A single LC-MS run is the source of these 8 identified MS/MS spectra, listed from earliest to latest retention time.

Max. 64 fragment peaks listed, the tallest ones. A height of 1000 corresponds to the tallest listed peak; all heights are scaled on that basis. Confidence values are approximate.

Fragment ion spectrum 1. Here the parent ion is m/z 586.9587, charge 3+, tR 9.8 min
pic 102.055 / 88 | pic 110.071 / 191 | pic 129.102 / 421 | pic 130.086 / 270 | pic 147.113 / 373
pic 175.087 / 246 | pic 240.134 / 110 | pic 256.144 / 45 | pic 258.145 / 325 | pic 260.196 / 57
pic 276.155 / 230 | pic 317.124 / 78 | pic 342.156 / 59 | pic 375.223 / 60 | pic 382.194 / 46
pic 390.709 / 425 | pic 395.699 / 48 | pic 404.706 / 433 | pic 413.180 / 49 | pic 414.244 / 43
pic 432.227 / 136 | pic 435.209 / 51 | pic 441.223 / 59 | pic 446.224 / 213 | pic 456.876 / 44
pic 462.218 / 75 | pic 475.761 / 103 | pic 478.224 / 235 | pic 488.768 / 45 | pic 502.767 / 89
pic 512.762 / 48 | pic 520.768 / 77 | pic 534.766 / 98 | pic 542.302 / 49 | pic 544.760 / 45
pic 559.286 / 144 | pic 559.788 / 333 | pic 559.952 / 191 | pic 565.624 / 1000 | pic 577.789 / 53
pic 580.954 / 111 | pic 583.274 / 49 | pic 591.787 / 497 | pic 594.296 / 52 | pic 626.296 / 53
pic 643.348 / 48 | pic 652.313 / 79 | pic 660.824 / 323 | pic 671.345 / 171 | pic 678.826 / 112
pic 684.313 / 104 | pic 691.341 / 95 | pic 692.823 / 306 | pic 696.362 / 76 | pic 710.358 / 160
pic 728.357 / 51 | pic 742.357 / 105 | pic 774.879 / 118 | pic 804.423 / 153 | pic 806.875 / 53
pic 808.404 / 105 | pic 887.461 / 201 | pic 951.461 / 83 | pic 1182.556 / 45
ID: RKEQEHM(ox)INW(ox)VEK (prob. 0.90)
Protein match: ATP synthase peripheral stalk subunit b, mitochondrial (ATP5PB, P24539) | Residues: 209-221
Annotation: 565.62 p-CH4SO+++, 591.79 b9++, 404.71 b6++, 129.10 y1-H2O, 147.11 y1, 258.15 y2-H2O, 692.82 b10++, 130.09 y1-NH3, 478.22 b7++, 276.16 y2, 887.46 y7-CH4SO, 110.07 immonium H, 671.35 b5, 804.42 y6, 559.29 y4-H2O, 580.95 p-H2O+++, 742.36 b11++, 808.40 b6, 684.31 b10-NH3++, 534.77 b8++, 691.34 y5, 102.06 immonium E, 951.46 y7, 317.12 int NW(ox), 375.22 y3, 806.88 b12++, 542.30 b4, 583.27 b9-NH3++, 643.35 a5, 512.76 y8-CH4SO++, 395.70 b6-H2O++, 1182.56 b9, 544.76 y8++, 414.24 b3

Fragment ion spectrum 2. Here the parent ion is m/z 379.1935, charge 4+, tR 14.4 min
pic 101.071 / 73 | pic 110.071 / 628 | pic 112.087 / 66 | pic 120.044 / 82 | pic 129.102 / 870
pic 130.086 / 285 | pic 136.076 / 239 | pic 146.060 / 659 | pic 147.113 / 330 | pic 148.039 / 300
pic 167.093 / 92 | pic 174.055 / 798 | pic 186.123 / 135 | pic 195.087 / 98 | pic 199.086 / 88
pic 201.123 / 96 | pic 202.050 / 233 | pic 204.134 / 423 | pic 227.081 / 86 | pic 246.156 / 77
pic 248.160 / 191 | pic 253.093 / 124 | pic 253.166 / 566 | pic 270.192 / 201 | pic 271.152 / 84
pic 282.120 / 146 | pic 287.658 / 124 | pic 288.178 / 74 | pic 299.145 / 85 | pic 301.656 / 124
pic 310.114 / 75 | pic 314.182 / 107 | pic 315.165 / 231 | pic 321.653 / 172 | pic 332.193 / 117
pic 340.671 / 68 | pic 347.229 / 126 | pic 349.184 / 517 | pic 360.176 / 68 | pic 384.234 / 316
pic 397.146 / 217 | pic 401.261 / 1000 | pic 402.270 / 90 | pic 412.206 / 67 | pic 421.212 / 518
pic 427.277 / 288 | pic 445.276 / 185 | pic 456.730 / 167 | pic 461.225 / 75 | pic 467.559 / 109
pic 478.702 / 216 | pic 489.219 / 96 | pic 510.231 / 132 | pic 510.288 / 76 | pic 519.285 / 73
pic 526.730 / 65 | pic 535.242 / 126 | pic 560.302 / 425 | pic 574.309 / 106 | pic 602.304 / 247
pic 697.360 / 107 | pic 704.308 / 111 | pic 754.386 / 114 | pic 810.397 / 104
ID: LRNW(diox)ASGHDLQGK (prob. 0.90)
Protein match: NADH dehydrogenase [ubiquinone] 1 alpha subcomplex subunit 7 (NDUFA7, O95182) | Residues: 11-23
Annotation: 129.10 y1-H2O, 110.07 immonium H, 253.17 b2-NH3, 421.21 y8++, 349.18 y6++, 560.30 y5, 204.13 y2, 147.11 y1, 384.23 b3, 130.09 y1-NH3, 602.30 b4, 315.17 y3-NH3, 397.15 int SGHD, 270.19 b2, 445.28 y4, 456.73 y9++, 282.12 int SGH, 186.12 y2-H2O, 535.24 b9++, 301.66 b4++, 253.09 int HD, 332.19 y3, 754.39 y7, 467.56 y12+++, 697.36 y6, 314.18 y3-H2O, 574.31 a4, 195.09 int GH, 489.22 int RNW(diox), 167.09 int GH-CO, 271.15 int RN, 310.11 int GHD, 101.07 immonium Q, 340.67 y6-NH3++, 412.21 y8-H2O++, 112.09 immonium R-NH3, 526.73 b9-NH3++

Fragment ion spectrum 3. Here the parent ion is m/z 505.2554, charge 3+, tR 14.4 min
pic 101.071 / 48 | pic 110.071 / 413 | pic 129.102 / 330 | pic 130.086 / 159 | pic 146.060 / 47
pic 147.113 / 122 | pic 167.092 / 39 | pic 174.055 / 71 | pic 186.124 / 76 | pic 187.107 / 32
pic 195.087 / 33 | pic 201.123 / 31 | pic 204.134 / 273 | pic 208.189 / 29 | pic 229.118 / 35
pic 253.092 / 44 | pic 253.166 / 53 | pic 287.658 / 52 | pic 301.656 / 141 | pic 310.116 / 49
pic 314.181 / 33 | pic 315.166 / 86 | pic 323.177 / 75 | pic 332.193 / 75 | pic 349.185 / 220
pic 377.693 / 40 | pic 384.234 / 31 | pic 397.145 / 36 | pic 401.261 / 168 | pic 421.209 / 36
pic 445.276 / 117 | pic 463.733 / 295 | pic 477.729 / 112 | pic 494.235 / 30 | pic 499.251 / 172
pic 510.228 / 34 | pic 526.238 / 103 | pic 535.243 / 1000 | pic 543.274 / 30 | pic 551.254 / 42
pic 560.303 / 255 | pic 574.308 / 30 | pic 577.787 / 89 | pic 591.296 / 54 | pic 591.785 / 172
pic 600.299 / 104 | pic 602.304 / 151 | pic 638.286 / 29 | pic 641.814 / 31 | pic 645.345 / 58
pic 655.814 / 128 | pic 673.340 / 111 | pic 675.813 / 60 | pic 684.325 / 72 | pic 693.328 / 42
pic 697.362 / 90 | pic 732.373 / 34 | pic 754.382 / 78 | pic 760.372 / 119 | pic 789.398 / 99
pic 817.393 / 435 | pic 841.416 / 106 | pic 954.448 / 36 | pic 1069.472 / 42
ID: LRNW(diox)ASGHDLQGK (prob. 0.90)
Protein match: NADH dehydrogenase [ubiquinone] 1 alpha subcomplex subunit 7 (NDUFA7, O95182) | Residues: 11-23
Annotation: 535.24 b9++, 817.39 b7, 110.07 immonium H, 129.10 y1-H2O, 204.13 y2, 560.30 y5, 349.19 y6++, 499.25 p-H2O+++, 591.79 b10++, 130.09 y1-NH3, 602.30 b4, 301.66 b4++, 655.81 b11++, 147.11 y1, 760.37 b6, 445.28 y4, 477.73 b8++, 673.34 b5, 841.42 y8, 526.24 b9-H2O++, 789.40 a7, 697.36 y6, 315.17 y3-NH3, 754.38 y7, 186.12 y2-H2O, 332.19 y3, 684.33 b12++, 675.81 b12-NH3++, 645.35 a5, 253.17 b2-NH3, 310.12 int GHD, 101.07 immonium Q, 253.09 int HD, 1069.47 b9, 377.69 y7++, 167.09 int GH-CO, 397.15 int SGHD, 421.21 y8++, 954.45 b8, 229.12 int DL, 732.37 a6, 314.18 y3-H2O, 195.09 int GH, 187.11 y2-NH3, 201.12 int DL-CO, 384.23 b3, 494.24 int HDLQ, 574.31 a4, 543.27 y5-NH3

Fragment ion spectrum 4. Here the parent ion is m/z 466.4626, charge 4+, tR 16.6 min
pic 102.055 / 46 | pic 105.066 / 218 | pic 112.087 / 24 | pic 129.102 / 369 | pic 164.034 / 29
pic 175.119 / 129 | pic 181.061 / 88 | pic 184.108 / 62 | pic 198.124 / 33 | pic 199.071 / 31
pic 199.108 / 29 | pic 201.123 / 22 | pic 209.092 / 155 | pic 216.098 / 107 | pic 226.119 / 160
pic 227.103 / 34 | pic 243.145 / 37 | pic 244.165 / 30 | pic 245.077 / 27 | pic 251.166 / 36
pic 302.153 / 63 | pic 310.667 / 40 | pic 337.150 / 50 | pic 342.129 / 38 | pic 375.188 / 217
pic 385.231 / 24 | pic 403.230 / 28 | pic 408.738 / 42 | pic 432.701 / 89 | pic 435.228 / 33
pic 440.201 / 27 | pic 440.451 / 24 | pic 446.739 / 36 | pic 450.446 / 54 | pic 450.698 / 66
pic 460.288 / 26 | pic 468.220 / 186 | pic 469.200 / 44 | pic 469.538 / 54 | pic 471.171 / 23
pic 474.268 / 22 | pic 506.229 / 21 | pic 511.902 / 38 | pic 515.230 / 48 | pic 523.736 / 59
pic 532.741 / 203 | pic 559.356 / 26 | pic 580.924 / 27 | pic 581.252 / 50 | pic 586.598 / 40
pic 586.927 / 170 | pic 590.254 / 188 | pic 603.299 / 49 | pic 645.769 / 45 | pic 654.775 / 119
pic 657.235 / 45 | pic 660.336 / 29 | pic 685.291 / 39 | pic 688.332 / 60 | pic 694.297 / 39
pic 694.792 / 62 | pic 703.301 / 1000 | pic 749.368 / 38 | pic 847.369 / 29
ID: SQNKPEDEADEW(diox)ARR (prob. 0.90)
Protein match: LIM domain-binding protein 3 (LDB3, O75112) | Residues: 252-266
Annotation: 703.30 y11++, 375.19 y5++, 532.74 y8++, 590.25 y9++, 468.22 y7++, 209.09 int PE-H2O, 175.12 y1, 654.78 y10++, 216.10 b2, 432.70 y6++, 302.15 y4-NH3++, 694.79 y11-NH3++, 523.74 y8-H2O++, 469.54 y11+++ M+1, 581.25 y9-H2O++, 603.30 y4-NH3, 102.06 immonium E, 645.77 y10-H2O++, 657.24 int PEDEAD, 469.20 y11+++, 310.67 y4++, 694.30 y11-H2O++, 342.13 int PED, 511.90 y12+++, 749.37 y5, 243.15 int NK, 227.10 int PE, 199.07 b2-NH3, 199.11 int PE-CO, 847.37 y6-NH3, 245.08 int ED, 385.23 y3-NH3, 112.09 immonium R-NH3, 471.17 int PEDE

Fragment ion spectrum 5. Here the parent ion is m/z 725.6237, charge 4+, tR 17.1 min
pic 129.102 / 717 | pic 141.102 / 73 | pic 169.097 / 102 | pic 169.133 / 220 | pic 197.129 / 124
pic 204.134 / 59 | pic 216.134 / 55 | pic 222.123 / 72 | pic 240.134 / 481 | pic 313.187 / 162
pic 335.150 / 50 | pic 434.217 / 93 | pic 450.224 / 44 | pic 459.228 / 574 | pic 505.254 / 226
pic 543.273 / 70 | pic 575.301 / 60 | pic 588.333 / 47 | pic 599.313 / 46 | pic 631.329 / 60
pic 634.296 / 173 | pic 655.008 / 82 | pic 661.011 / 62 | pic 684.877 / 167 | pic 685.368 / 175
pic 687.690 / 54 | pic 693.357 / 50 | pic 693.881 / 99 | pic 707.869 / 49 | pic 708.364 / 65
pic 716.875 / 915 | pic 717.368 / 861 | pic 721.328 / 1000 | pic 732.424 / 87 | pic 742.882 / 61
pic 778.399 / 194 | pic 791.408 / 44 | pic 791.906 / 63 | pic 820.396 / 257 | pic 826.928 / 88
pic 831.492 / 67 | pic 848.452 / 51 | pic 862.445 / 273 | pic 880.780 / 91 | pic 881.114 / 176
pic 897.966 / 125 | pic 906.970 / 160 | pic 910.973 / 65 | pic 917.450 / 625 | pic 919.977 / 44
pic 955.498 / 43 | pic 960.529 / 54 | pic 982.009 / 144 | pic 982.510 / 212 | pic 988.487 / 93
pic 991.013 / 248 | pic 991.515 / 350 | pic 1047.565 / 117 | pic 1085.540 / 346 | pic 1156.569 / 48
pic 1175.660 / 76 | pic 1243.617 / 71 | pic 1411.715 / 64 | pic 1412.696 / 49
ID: EKPSKPTEKTEESKAAAPAPVSEAVC(cam)R at M+2 (prob. 0.90)
Protein match: Calpastatin (CAST, P20810) | Residues: 383-409
Annotation: 721.33 y6, 917.45 y8, 459.23 y8++, 240.13 b2-H2O, 991.52 b19++ M+1, 1085.54 y10, 862.45 b16-H2O++, 820.40 y7, 991.01 b19++, 505.25 y4, 169.13 int PV-CO, 982.51 b19-NH3++, 881.11 y25+++ M+1, 634.30 y5, 313.19 int KPS, 906.97 b17++, 982.01 b19-H2O++, 897.97 b17-H2O++, 197.13 int PV, 169.10 b3-H2O++, 988.49 y9, 434.22 y3, 880.78 y25+++, 826.93 b15-H2O++, 543.27 y10++, 791.91 b14-NH3++, 661.01 b19+++, 216.13 int SK, 693.36 b20+++, 335.15 y2, 1156.57 y11, 791.41 b14-H2O++, 450.22 y8-H2O++, 955.50 b18++

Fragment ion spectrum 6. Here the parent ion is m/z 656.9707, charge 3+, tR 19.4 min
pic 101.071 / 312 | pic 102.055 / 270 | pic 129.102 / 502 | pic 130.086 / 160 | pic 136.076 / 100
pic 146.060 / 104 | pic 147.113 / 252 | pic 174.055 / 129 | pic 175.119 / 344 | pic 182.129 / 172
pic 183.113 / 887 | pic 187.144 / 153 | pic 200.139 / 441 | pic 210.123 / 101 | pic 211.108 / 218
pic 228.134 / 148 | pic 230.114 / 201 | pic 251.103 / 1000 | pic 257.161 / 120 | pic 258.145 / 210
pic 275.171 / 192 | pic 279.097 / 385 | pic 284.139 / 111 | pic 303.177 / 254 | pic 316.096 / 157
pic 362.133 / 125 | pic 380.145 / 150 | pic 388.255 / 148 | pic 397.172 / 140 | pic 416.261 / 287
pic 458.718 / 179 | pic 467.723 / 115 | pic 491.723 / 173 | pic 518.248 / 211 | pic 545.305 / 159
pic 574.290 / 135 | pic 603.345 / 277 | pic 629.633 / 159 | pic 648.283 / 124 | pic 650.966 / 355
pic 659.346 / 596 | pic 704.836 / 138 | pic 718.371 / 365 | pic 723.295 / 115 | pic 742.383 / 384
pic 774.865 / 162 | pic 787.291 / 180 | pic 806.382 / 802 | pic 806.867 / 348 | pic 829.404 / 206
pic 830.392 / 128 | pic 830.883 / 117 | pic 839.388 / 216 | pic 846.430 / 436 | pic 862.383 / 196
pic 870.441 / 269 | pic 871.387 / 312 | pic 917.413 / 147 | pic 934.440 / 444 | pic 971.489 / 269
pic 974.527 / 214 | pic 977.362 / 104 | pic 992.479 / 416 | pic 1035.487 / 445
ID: QVEGM(ox)EDW(kyn)KQDSQLQK (prob. 0.90)
Protein match: Zinc-alpha-2-glycoprotein (AZGP1, P25311) | Residues: 76-91
Annotation: 129.10 y1-H2O, 200.14 a2, 846.43 y7, 718.37 y6, 650.97 p-H2O+++, 806.87 y13++, 871.39 y14++, 101.07 a1, 603.35 y5, 102.06 immonium E, 147.11 y1, 211.11 b2-NH3, 839.39 y14-CH4SO++, 974.53 y8, 258.15 y2-NH3, 829.40 y7-NH3, 862.38 y14-H2O++, 275.17 y2, 787.29 b7-H2O, 774.87 y13-CH4SO++, 130.09 y1-NH3, 388.26 y3, 228.13 b2, 397.17 b4-NH3, 704.84 y11++, 574.29 y9-NH3++, 257.16 y2-H2O, 977.36 b8-H2O, 210.12 b2-H2O

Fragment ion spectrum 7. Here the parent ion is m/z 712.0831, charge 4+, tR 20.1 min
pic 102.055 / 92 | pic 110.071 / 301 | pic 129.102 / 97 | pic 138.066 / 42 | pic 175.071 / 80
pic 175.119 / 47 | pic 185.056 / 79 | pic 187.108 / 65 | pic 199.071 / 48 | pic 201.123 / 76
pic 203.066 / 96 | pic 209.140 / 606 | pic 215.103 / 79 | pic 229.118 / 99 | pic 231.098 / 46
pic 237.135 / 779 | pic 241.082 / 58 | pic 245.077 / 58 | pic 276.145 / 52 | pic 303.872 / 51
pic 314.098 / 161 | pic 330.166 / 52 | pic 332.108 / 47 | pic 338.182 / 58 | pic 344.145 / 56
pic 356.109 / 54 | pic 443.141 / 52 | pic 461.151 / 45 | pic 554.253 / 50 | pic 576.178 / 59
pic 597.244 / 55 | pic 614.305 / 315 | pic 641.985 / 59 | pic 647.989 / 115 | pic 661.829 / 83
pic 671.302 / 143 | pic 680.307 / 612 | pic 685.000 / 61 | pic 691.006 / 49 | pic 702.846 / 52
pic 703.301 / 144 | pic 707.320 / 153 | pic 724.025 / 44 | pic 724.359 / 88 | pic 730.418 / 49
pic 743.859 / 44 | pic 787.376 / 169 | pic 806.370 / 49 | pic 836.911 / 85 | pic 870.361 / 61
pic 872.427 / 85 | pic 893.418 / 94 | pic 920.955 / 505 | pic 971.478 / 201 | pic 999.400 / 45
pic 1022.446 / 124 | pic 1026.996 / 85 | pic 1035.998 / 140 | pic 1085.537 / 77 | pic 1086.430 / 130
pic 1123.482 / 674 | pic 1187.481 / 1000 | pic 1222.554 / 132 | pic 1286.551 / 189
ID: DSEEDVVETPAVSHDEHTHQEIKGR at M+1 (prob. 0.99)
Protein match: Lipoamide acyltransferase component of branched-chain alpha-keto acid dehydrogenase complex, mitochondrial (DBT, P11182) | Residues: 145-169
Annotation: 920.96 y16++, 614.31 y16+++, 110.07 immonium H, 971.48 y17++, 787.38 y13++, 314.10 b3-H2O, 1036.00 y18++, 647.99 y17+++, 203.07 b2, 102.06 immonium E, 724.36 y19+++ M+1, 1027.00 y18-H2O++, 872.43 y15++, 836.91 y14++, 175.07 a2, 185.06 b2-H2O, 1085.54 y19++, 870.36 b16++, 576.18 b5, 344.15 int EDV, 443.14 b4-H2O, 330.17 int VET, 730.42 y6, 691.01 y18+++, 175.12 y1, 332.11 b3, 461.15 b4, 724.03 y19+++, 743.86 y12++

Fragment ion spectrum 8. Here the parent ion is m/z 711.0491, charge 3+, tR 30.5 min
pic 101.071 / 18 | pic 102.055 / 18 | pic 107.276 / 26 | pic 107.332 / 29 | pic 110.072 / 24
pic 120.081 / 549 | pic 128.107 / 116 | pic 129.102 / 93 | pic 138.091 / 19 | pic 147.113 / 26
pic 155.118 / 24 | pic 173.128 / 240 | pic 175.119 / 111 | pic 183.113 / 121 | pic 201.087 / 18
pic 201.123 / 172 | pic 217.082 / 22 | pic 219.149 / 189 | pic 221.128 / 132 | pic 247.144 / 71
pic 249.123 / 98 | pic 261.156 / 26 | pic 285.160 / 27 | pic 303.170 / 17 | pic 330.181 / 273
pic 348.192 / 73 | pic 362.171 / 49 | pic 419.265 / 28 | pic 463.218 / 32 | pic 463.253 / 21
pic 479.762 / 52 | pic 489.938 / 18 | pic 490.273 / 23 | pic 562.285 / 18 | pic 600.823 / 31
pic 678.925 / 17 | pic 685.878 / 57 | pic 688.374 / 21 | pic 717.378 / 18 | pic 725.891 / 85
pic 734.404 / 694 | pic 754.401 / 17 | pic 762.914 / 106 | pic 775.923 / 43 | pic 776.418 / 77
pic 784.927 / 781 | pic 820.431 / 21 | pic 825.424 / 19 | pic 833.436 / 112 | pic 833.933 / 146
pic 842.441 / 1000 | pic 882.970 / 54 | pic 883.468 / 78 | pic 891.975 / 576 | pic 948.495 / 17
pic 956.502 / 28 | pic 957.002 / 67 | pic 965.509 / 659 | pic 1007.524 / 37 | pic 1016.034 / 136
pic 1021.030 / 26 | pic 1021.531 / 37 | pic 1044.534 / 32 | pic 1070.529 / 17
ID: VTFVDTPGIIENRKQQER at M+1 (prob. 0.99)
Protein match: Sarcalumenin (SRL, Q86TD4) | Residues: 186-203
Annotation: 842.44 y14++, 784.93 y13++, 734.40 y12++, 965.51 y16++, 891.98 y15++, 120.08 immonium F, 330.18 b3-H2O, 173.13 a2, 219.15 int FV-CO, 201.12 b2, 833.93 y14-NH3++, 1016.03 y17++, 221.13 int TF-CO, 183.11 b2-H2O, 833.44 y14-H2O++, 175.12 y1, 249.12 int TF, 725.89 y12-NH3++, 883.47 y15-NH3++, 776.42 y13-NH3++, 348.19 b3, 247.14 int FV, 957.00 y16-NH3++, 685.88 y11++, 882.97 y15-H2O++, 479.76 y7++, 362.17 int FVD, 775.92 y13-H2O++, 1007.52 y17-NH3++, 463.22 int TFVD, 600.82 y9++, 956.50 y16-H2O++, 217.08 int DT, 688.37 y5, 562.29 b5, 101.07 immonium Q, 102.06 immonium E, 1070.53 y8-NH3

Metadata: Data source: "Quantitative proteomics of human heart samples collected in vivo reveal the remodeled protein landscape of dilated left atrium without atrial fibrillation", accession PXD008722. Sample from Homo sapiens. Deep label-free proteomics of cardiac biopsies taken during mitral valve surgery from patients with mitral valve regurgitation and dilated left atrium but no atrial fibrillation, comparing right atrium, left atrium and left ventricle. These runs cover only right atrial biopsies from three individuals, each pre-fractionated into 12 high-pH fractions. Recorded for this sample: material: right atrium biopsy; clinical group: mitral valve regurgitation; fraction: 7. The proteins had been digested by trypsin. Instrument: Q Exactive, HCD.